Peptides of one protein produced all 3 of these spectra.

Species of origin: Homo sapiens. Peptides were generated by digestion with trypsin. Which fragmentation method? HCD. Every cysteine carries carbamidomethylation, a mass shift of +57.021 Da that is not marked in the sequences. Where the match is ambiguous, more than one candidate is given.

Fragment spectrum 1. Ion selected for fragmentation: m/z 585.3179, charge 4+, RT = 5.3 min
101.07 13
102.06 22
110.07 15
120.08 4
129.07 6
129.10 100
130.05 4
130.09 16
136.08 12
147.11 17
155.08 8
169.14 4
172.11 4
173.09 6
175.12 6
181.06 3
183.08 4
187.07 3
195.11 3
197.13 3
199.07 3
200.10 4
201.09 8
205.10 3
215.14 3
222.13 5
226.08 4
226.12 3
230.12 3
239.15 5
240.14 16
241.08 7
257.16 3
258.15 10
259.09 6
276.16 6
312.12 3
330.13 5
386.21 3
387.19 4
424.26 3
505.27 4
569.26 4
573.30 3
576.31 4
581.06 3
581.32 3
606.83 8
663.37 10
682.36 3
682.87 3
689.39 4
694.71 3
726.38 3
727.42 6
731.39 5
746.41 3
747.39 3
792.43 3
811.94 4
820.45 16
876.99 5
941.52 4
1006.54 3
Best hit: KQAEEIGEKLHRTELATQEK (0.90)
Peak annotations: 147.11: y1, 276.16: y2, 505.27: y4, 576.31: y5, 689.39: y6, 606.83: y10++, 663.37: y11++, 727.42: y12++, 820.45: y14++, 876.99: y15++, 941.52: y16++, 694.71: y18+++, 257.16: b2, 731.39: b19+++, 129.10: y1-H2O, 130.09: y1-NH3, 258.15: y2-H2O, 386.21: y3-H2O, 387.19: y3-NH3, 811.94: y14-NH3++, 239.15: b2-H2O, 240.14: b2-NH3, 120.08: b2-H2O++, 569.26: b5-NH3, 581.06: precursor-NH3++++, 312.12: internal-AEE-H2O, 330.13: internal-AEE, 101.07: imm(Q), 102.06: imm(E), 110.07: imm(H), 581.32: precursor-NH3++++ isotope

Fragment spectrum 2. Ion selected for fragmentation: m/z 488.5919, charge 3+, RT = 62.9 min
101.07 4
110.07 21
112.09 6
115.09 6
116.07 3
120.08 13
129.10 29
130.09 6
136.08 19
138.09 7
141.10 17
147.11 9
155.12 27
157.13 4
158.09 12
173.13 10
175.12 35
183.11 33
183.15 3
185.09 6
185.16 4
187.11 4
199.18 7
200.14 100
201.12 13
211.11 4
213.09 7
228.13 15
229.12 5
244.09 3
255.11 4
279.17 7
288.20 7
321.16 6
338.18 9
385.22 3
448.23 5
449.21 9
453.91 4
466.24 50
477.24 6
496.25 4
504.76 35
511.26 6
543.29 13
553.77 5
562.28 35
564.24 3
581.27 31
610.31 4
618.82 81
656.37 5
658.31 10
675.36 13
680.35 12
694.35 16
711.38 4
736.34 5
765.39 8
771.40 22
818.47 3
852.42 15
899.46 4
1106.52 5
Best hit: NLIDRSALDQYR (0.99)
Peak annotations: 175.12: y1, 338.18: y2, 466.24: y3, 581.27: y4, 694.35: y5, 765.39: y6, 852.42: y7, 504.76: y8++, 562.28: y9++, 618.82: y10++, 675.36: y11++, 228.13: b2, 158.09: y1-NH3, 321.16: y2-NH3, 448.23: y3-H2O, 449.21: y3-NH3, 564.24: y4-NH3, 496.25: y8-NH3++, 1106.52: y9-NH3, 553.77: y9-NH3++, 610.31: y10-NH3++, 211.11: b2-NH3, 200.14: a2, 201.12: internal-ID-CO, 229.12: internal-ID, 244.09: internal-DQ, 385.22: internal-IDR, 101.07: imm(Q), 112.09: imm(R-NH3), 136.08: imm(Y)

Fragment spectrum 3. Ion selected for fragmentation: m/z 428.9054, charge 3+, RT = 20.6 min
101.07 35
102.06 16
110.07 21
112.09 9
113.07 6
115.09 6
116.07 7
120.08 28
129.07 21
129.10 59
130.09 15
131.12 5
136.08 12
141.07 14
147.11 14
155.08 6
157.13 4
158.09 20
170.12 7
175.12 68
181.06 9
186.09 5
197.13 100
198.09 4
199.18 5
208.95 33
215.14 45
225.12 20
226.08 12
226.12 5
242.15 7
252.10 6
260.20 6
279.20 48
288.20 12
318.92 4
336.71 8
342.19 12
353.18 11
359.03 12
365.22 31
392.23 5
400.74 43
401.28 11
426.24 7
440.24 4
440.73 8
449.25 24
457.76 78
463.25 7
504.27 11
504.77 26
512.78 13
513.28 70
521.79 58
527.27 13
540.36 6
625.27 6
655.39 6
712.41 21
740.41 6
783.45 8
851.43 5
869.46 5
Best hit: ELQNAGDRLLR (0.99)
Peak annotations: 175.12: y1, 288.20: y2, 401.28: y3, 279.20: y4++, 336.71: y5++, 365.22: y6++, 400.74: y7++, 457.76: y8++, 521.79: y9++, 158.09: y1-NH3, 540.36: y4-NH3, 655.39: y5-NH3, 712.41: y6-NH3, 783.45: y7-NH3, 392.23: y7-NH3++, 449.25: y8-NH3++, 512.78: y9-H2O++, 513.28: y9-NH3++, 225.12: b2-H2O, 353.18: b3-H2O, 102.06: a1, 215.14: a2, 129.07: internal-AG, 186.09: internal-NA, 242.15: internal-LQ, 101.07: imm(Q), 112.09: imm(R-NH3)

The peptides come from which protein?
Plectin (PLEC, Q15149).